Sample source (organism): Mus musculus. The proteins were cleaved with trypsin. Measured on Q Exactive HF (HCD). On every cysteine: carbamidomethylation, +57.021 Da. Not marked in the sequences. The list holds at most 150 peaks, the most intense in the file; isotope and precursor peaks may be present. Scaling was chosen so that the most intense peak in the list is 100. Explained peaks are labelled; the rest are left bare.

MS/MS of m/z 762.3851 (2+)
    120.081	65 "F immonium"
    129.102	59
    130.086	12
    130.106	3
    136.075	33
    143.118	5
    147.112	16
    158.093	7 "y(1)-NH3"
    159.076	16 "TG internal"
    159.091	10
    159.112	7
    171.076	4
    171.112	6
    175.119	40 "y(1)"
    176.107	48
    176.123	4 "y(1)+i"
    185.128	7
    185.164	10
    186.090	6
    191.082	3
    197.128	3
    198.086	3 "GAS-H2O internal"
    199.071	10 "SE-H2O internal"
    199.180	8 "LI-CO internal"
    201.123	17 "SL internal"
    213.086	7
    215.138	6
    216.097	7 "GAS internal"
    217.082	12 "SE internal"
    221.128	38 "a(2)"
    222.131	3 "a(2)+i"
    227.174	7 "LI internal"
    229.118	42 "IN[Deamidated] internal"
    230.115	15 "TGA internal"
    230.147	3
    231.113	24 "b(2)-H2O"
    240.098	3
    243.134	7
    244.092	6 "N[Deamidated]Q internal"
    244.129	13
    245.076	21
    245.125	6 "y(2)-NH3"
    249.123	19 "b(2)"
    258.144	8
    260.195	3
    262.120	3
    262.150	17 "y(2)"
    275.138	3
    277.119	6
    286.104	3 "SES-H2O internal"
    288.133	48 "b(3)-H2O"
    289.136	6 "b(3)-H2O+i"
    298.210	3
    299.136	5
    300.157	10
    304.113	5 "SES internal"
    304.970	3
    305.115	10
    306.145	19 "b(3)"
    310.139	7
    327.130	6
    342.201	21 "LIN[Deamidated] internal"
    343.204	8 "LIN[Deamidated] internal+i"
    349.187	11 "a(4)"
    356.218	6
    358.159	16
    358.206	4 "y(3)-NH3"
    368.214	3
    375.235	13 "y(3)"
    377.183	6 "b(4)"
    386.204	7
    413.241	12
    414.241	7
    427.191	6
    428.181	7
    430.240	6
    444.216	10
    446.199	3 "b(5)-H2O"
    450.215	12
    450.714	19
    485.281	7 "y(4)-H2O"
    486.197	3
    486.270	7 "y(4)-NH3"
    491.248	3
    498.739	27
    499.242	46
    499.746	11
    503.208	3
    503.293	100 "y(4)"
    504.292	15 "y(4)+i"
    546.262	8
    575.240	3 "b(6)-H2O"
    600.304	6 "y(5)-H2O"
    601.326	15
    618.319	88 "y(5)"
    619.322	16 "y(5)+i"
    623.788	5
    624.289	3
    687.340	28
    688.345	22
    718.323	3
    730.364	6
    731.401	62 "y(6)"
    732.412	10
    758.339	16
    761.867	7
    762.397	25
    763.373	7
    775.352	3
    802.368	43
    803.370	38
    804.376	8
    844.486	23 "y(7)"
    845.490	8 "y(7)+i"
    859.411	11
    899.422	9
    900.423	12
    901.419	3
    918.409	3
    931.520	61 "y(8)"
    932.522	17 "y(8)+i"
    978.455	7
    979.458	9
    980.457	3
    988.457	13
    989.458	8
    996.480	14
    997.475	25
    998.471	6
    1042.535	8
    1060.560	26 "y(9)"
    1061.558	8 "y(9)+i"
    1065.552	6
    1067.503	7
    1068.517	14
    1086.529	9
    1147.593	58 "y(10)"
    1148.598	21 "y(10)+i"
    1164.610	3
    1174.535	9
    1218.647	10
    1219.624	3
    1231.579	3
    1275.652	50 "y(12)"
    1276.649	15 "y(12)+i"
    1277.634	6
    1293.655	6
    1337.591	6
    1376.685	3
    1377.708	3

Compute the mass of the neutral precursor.
Applying (m/z − 1.00728) × 2 yields 1522.756 Da.

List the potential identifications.
* FTGASESLIN[Deamidated]QISR: 0.99

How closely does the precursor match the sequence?
Theoretical m/z = 762.3886, thus error = -4.6 ppm.